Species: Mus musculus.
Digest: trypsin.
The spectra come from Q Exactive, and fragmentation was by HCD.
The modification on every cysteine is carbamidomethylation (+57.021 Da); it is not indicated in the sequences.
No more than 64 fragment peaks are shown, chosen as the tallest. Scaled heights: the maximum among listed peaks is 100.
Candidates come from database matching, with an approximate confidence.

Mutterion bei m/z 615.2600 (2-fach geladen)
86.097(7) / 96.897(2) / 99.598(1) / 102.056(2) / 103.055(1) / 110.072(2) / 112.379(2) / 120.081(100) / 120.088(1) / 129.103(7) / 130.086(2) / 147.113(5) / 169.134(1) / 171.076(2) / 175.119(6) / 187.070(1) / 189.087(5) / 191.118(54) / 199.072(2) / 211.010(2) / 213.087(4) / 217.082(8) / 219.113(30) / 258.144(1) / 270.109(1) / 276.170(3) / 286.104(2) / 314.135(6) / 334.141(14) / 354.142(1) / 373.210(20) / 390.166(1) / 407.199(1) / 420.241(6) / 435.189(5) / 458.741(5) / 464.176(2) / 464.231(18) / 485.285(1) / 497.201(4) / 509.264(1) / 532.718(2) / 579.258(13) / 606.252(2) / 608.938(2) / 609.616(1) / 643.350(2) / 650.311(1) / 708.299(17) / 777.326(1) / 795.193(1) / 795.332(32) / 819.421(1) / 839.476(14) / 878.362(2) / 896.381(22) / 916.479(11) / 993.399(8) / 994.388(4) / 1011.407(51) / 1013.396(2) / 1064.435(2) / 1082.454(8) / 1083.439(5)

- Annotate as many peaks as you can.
  175.12 is y1, 276.17 is y2, 464.23 is y4, 579.26 is y5, 708.30 is y6, 795.33 is y7, 896.38 is y8, 1011.41 is y9, 1082.45 is y10, 219.11 is b2, 334.14 is b3, 435.19 is b4, 777.33 is y7-H2O, 878.36 is y8-H2O, 993.40 is y9-H2O, 994.39 is y9-NH3, 497.20 is y9-H2O++, 1064.44 is y10-H2O, 532.72 is y10-H2O++, 191.12 is a2, 606.25 is parent-H2O++, 171.08 is TS-H2O internal, 187.07 is AD internal, 189.09 is TS internal, 199.07 is DT-H2O internal, 217.08 is DT internal, 102.06 is immonium E, 120.08 is immonium F

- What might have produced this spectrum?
  FADTSEDGMTR (prob. 99%)

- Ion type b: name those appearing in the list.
  b2, b3 and b4.

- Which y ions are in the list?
  y1, y2, y4, y5, y6, y7, y8, y9 and y10.